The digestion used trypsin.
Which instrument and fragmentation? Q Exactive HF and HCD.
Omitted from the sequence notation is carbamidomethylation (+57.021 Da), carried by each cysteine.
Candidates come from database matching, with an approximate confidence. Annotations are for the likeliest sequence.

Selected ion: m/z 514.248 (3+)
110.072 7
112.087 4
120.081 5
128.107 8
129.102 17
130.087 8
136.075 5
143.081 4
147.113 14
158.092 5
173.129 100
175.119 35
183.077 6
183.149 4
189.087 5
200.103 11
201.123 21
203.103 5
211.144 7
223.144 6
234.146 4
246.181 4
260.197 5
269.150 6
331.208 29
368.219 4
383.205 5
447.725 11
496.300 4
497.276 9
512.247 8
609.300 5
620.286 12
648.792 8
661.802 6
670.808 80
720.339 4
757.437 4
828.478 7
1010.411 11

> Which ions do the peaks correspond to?
y1 +R	175.119
y3 +GV	331.208
y5 +YD	609.300
y6²⁺ +R	383.205
y7²⁺ +E	447.725
y8²⁺ +E	512.247
y10²⁺ +SE	620.286
y11²⁺ +T	670.808
y12²⁺ +V	720.339
b2 +TV	201.123
y1-NH3	158.092
y11-H2O²⁺	661.802
a2	173.129
TS internal	189.087
Imm-R-NH3	112.087
Imm-Y	136.075

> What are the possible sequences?
- TVTSEEERYDGVR | very strong, 99%

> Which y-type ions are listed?
y1, y3, y5, y6, y7, y8, y10, y11 and y12.